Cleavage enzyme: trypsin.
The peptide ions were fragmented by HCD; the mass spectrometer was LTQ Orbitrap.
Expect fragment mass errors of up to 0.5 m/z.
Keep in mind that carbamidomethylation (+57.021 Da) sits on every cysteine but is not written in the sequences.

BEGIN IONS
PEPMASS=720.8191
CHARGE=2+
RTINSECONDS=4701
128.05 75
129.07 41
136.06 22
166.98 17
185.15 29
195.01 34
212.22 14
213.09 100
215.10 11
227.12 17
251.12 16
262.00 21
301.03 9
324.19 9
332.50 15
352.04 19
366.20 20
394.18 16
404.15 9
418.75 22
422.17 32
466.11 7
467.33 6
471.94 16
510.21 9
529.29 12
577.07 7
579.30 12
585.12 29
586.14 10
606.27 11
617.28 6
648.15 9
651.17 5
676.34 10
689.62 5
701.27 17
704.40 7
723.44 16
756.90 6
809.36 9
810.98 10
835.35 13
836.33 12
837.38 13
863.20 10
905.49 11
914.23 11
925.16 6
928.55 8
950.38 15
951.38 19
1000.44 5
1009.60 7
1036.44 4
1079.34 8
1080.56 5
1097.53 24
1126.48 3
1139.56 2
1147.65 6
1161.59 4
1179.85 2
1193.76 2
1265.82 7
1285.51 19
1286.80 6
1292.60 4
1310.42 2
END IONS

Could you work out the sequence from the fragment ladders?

Given a precursor m/z of 720.8191 and a charge of 2+, the neutral mass equals 1439.624 Da.

y ladder, starting at 19.018 for water plus a proton, read from the C-terminus:
y2 262.00: +242.98 = a gap consistent with D + K/Q, or E + N, or G + W, or R + S
y3 422.17: +160.17 = C(+57.02)
y4 585.12: +162.95 = Y
y6 835.35: +250.23 = a gap consistent with H + L/I, or S + Y
y7 950.38: +115.03 = D
y8 1097.53: +147.15 = F
y10 1285.51: +187.98 = a gap consistent with G + M, or S + T
Beyond the last y ion, up to the whole peptide (MH+): 155.12 = a stretch that the mass alone does not identify

b ions read from the N-terminal end; the starting point is a proton (1.007):
b2 213.09: +212.08 = a gap consistent with D + P, or L/I + V
b? 606.27: +393.18 = a stretch that the mass alone does not identify

Joining the ladders at b 213.09 and y 1285.51: 56.96 = G
Joining the ladders at b 213.09 and y 1097.53: 131.02 = M

So far the sequence reads [155.12]GMFD[250.23]YC[242.98], with masses in place of the unread parts.

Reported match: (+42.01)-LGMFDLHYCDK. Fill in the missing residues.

155.12 Da is (+42.01)-L, whose residues add up to 155.095.
250.23 Da is LH, whose residues add up to 250.143.
242.98 Da is DK, whose residues add up to 243.122.
The whole peptide comes to 1439.621 Da, against 1439.624 measured.

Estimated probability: 0.85
Fragment ions:
128.05,a1
136.06,immonium Y
185.15,a2
195.01,b2-H2O
213.09,b2
262.00,y2
404.15,y3-H2O
422.17,y3
510.21,b8²⁺
585.12,y4
586.14,y4 iso1
606.27,b5
701.27,b6-H2O
704.40,y5-H2O
835.35,y6
950.38,y7
1079.34,y8-H2O
1097.53,y8
1161.59,b9-H2O
1285.51,y10